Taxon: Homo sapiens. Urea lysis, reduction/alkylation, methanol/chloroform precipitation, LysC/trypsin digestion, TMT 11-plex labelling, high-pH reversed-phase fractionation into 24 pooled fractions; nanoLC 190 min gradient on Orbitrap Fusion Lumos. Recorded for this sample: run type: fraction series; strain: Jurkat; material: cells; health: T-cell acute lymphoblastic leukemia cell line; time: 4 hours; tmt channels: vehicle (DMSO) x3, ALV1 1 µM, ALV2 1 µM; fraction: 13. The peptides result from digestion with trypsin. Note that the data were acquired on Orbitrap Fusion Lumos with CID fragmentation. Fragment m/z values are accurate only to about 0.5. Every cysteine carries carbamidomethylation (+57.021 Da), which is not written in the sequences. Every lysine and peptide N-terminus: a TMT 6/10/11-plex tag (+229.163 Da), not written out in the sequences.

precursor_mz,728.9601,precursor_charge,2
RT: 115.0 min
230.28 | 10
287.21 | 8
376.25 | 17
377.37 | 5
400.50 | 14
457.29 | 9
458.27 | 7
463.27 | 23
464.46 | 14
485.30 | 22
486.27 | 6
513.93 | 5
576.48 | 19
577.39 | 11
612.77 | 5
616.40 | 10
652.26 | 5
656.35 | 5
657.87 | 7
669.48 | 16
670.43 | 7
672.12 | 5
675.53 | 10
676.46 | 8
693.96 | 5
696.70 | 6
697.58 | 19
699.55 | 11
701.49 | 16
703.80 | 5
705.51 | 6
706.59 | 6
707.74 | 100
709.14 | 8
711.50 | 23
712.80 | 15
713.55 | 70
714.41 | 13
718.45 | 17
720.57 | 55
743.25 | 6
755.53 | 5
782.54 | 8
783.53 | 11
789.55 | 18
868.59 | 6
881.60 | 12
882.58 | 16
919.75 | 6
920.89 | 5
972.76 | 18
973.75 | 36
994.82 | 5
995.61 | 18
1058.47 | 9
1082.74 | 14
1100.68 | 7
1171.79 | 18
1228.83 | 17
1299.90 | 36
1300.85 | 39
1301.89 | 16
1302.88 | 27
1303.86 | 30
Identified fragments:
376.25 → y1
463.27 → y2
576.48 → y3
675.53 → y4
972.76 → y7
287.21 → b1
485.30 → b3
669.48 → b5
782.54 → b6
881.60 → b7
994.82 → b8
457.29 → a3
377.37 → y1 iso1
486.27 → b3 iso1
670.43 → b5 iso1
Interpretation: GPTPSLVLSK 99%
Modifications: only the fixed ones
Formula: C61[13C]8H119N13[15N]2O18
Theoretical neutral mass: 1455.9067 Da
Precursor mass error: -0.7 ppm
Intensity explained: 18%
Bonds covered: 7 of 9
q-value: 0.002
Protein match: MICAL-like protein 2 (MICALL2, Q8IY33)
Location: 436-445
Taxon: Homo sapiens
Precursor neutral mass: 1455.906 Da
Stretches of unproven order: P2-T3, P4-S5